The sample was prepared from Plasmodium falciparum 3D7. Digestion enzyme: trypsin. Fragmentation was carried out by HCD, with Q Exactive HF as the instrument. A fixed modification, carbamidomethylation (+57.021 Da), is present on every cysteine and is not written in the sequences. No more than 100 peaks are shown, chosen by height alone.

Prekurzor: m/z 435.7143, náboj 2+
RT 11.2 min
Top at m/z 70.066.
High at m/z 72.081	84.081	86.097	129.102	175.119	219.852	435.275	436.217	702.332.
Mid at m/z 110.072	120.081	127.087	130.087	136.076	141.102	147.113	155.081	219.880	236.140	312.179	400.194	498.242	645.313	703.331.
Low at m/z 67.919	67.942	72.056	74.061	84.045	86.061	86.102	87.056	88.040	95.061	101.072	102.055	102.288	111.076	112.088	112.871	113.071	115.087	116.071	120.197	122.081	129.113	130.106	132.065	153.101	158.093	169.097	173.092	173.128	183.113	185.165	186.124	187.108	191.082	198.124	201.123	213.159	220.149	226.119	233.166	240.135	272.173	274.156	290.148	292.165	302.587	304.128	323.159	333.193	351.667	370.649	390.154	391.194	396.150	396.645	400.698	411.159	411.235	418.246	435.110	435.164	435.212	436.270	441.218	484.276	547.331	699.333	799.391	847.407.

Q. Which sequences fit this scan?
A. APGFGEHR - 99%

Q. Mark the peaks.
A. 70.066 imm. P; 84.045 imm. E-H2O; 102.055 imm. E; 110.072 imm. H; 111.076 imm. H M+1; 112.088 imm. R-NH3; 120.081 imm. F; 127.087 int. PG-CO; 129.113 imm. R; 141.102 a(2)+; 155.081 int. PG; 158.093 y(1)-NH3+; 169.097 b(2)+; 175.119 y(1)+; 198.124 a(3)+; 226.119 b(3)+; 312.179 y(2)+; 323.159 y(5)++; 351.667 y(6)++; 391.194 y(7)-H2O++; 400.194 y(7)++; 400.698 y(7)++ M+1; 441.218 y(3)+; 498.242 y(4)+; 645.313 y(5)+; 702.332 y(6)+; 703.331 y(6)+ M+1; 799.391 y(7)+

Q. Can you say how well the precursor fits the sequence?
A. Since the calculated m/z is 435.7145, the error works out to -0.4 ppm.

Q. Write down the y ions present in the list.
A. y1, y2, y3, y4, y5, y6 and y7.